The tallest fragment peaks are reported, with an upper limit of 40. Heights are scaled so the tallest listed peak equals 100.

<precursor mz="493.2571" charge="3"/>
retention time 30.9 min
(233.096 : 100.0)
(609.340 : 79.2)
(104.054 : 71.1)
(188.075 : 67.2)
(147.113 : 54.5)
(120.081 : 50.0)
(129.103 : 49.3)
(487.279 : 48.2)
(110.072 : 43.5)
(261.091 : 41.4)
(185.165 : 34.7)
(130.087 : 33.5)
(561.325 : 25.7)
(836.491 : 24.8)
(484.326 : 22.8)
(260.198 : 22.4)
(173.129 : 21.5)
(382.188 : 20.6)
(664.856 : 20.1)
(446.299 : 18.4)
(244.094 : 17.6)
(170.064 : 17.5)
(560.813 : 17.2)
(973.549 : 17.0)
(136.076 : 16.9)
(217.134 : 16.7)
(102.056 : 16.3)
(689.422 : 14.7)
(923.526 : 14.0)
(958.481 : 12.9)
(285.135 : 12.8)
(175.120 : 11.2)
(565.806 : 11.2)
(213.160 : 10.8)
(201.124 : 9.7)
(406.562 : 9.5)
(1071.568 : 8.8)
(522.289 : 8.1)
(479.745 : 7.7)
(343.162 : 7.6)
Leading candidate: MEPFHFKN[+0.9840]SVIK
Certainty: very high
Chemical formula: C69H104N16O18S; Calculated mass: 1476.7435 Da; Intensity explained: 75%; Residues whose order the peaks leave open: M1-E2, S9-V10
Peak annotations: 147.113 = y1+ | 260.198 = y2+ | 446.299 = y4+ | 561.325 = y5+ | 689.422 = y6+ | 836.491 = y7+ | 973.549 = y8+ | 487.279 = y8++ | 560.813 = y9++ | 609.340 = y10++ | 406.562 = y10+++ | 261.091 = b2+ | 129.103 = y1-H2O+ | 130.087 = y1-NH3+ | 664.856 = y11-H2O++ | 233.096 = a2+ | 185.165 = int VI-CO | 213.160 = int VI | 285.135 = int FH | 382.188 = int PFH | 102.056 = immonium E | 104.054 = immonium M | 110.072 = immonium H | 120.081 = immonium F

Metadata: The sample derives from Homo sapiens. Sample conditions: material: blood plasma; clinical group: obesity; extract: undepleted plasma digest. Proteins were cut into peptides with trypsin. The fragmentation method was HCD.